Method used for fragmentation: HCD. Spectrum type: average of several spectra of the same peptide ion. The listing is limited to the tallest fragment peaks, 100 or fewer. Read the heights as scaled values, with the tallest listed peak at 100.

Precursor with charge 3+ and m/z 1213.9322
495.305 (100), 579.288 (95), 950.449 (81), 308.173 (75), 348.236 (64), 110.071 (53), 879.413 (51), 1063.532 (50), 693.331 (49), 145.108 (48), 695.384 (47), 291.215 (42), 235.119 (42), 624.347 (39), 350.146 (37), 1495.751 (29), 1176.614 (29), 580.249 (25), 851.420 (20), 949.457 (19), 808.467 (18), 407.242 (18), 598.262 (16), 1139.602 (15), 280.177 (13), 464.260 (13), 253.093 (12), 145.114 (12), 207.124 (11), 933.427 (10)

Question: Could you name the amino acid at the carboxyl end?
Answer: K = lysine.

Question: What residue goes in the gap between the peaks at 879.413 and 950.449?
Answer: Delta = 71.036; match: alanine (A) (residue mass 71.037).

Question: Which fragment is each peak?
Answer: y1 at 291.215 | y2 at 348.236 | y3 at 495.305 | y4 at 624.347 | y5 at 695.384 | y6 at 808.467 | y9 at 1139.602 | y12 at 1495.751 | b1 at 308.173 | b2 at 407.242 | b3 at 464.260 | b4 at 579.288 | b5 at 693.331 | b6 at 879.413 | b7 at 950.449 | b8 at 1063.532 | b9 at 1176.614 | b7-NH3 at 933.427 | a1 at 280.177 | a6 at 851.420 | int(HP-CO) at 207.124 | int(HP) at 235.119 | int(HD) at 253.093 | int(PHD) at 350.146 | int(PHDFT) at 598.262 | immonium H at 110.071 | whole tag at 145.108

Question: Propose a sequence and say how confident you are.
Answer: [iTRAQ4plex]-YVGDNWAILFSHPHDFTPVC[Carbamidomethyl]TTELAEFGK[iTRAQ4plex]
Confidence in the match: high, 99%
Competing matches: none found